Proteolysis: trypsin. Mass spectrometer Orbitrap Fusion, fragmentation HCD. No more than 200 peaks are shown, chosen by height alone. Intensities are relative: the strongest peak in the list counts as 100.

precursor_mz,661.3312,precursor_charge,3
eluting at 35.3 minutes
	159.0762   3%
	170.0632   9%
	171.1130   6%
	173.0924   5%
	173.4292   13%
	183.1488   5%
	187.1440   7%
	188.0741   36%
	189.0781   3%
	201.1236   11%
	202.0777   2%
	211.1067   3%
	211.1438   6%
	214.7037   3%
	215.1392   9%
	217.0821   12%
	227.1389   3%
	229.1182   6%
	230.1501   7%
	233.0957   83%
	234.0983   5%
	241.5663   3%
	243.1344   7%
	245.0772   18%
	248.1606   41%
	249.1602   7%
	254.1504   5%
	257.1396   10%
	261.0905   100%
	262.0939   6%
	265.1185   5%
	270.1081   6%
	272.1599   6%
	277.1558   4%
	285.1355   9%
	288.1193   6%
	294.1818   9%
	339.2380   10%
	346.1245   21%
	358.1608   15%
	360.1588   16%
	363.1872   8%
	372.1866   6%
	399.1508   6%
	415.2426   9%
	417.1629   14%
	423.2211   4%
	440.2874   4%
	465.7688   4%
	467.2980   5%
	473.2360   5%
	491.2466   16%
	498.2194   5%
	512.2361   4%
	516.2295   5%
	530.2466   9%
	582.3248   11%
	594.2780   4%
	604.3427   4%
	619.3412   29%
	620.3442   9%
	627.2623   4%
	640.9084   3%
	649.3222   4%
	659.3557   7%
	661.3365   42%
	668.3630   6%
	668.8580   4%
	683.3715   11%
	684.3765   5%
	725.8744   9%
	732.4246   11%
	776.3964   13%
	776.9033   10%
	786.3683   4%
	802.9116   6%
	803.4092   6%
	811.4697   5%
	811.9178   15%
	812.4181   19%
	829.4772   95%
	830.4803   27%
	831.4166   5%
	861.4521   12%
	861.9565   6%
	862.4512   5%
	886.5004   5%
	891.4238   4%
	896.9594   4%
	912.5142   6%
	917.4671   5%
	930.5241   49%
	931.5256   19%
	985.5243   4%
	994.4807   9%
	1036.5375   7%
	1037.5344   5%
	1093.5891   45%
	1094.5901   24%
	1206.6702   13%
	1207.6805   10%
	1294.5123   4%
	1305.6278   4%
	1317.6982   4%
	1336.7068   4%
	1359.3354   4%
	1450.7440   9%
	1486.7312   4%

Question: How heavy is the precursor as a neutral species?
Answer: 1980.972 Da, the result of (m/z minus 1.00728) times 3.

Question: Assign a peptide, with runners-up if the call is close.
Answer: MEVATDELYTPIKQDTK (0.99)

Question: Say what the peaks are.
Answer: 248.1606: y2; 363.1872: y3; 491.2466: y4; 619.3412: y5; 732.4246: y6; 829.4772: y7; 415.2426: y7²⁺; 930.5241: y8; 465.7688: y8²⁺; 1093.5891: y9; 1206.6702: y10; 668.3630: y11²⁺; 1450.7440: y12; 725.8744: y12²⁺; 776.3964: y13²⁺; 811.9178: y14²⁺; 861.4521: y15²⁺; 261.0905: b2; 360.1588: b3; 230.1501: y2-H2O; 173.0924: y3-H2O²⁺; 473.2360: y4-H2O; 811.4697: y7-H2O; 912.5142: y8-H2O; 1317.6982: y11-H2O; 659.3557: y11-H2O²⁺; 802.9116: y14-H2O²⁺; 917.4671: y16-NH3²⁺; 233.0957: a2; 171.1130: int VA; 183.1488: int PI-CO; 201.1236: int EV-CO; 211.1067: int EV-H2O; 211.1438: int PI; 215.1392: int EL-CO; 217.0821: int TD; 229.1182: int EV; 243.1344: int EL; 245.0772: int DE; 249.1602: int LY-CO; 254.1504: int VAT-H2O; 265.1185: int YT; 270.1081: int ATD-H2O; 272.1599: int VAT; 277.1558: int LY; 288.1193: int ATD; 339.2380: int PIK; 346.1245: int TDE; 358.1608: int DEL; 372.1866: int KQD; 417.1629: int ATDE; 440.2874: int TPIK; 467.2980: int PIKQ; 582.3248: int PIKQD; 683.3715: int PIKQDT; 234.0983: a2 iso1; 262.0939: b2 iso1; 620.3442: y5 iso1; 684.3765: int PIKQDT iso1; 776.9033: y13²⁺ iso1; 803.4092: y14-H2O²⁺ iso1; 812.4181: y14²⁺ iso1; 830.4803: y7 iso1; 861.9565: y15²⁺ iso1; 862.4512: y15²⁺ iso2; 931.5256: y8 iso1; 1094.5901: y9 iso1; 1207.6805: y10 iso1

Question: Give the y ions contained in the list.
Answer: y2, y3, y4, y5, y6, y7, y8, y9, y10, y11, y12, y13, y14 and y15.

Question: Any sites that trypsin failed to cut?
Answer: n = 1; after K13.

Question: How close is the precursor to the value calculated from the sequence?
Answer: theoretical_mz=661.3311; error=+0.2 ppm.